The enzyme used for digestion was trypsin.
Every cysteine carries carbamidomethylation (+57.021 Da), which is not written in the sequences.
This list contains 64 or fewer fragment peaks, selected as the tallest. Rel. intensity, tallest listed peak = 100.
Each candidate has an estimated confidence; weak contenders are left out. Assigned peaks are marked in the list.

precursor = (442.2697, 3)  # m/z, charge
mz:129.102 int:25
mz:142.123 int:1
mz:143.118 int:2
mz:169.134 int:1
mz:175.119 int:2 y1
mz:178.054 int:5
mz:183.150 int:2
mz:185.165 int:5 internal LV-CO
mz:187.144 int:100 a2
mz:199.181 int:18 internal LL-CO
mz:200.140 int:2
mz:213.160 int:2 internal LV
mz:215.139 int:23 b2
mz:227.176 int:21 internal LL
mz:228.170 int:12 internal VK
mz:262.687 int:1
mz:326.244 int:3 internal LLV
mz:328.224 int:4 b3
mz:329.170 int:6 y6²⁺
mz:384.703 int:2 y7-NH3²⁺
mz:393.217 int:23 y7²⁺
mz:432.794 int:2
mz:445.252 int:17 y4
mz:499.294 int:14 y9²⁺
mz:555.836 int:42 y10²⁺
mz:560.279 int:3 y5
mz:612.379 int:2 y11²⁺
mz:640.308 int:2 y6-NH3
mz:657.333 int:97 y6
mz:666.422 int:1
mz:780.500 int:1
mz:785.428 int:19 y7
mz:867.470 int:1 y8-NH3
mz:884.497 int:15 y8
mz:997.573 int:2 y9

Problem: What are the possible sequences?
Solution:
  TLLLVKPDGVNR: confident

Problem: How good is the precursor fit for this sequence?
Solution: theoretical_mz=442.2698; error=-0.1 ppm.

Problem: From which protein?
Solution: Nucleoside diphosphate kinase (ndk, Q3ZZF6), residues 4 to 15.

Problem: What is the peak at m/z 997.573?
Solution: The signal at m/z 997.573 is annotated y9: the last 9 residues (LVKPDGVNR), charge 1+.